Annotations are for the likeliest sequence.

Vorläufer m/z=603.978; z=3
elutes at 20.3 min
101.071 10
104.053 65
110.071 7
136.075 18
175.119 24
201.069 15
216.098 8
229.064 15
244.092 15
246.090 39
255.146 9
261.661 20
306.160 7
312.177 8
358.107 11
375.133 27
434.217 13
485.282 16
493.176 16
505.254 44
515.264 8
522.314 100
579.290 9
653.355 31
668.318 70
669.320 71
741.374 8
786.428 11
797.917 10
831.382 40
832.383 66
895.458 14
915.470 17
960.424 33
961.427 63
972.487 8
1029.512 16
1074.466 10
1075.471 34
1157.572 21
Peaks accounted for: y(1) +R = 175.119, y(2) +H = 312.177, y(4) +PL = 522.314, y(4)^2 = 261.661, y(5) +M = 653.355, y(8) +GGQ = 895.458, y(13)^2 = 741.374, y(14)^2 +I = 797.917, b(3) +GGT = 216.098, b(5) +IR = 485.282, b(8) +PGF = 786.428, b(9) +E = 915.470, b(10) +G = 972.487, b(11) +G = 1029.512, b(11)^2 = 515.264, b(12) +Q = 1157.572, b(12)^2 = 579.290, EGG internal = 244.092, immonium Q = 101.071, immonium M = 104.053, immonium H = 110.071
Best candidate: GGTIRPGFEGGQMPLHR (prob. 99%)
Calculated mass: 1808.9104 Da
Cleavages seen: 11 of 16
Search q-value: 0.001
Organism: Akkermansia muciniphila
Precursor neutral mass: 1808.912 Da

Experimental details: The sample derives from Akkermansia muciniphila ATCC BAA-835. Sample details: strain: MucT (ATCC BAA-835); material: cells; medium: basal medium; treatment: vehicle control; time: 21 h. Proteins were proteolysed with trypsin. How were the spectra acquired? On Orbitrap Exploris 480, using HCD.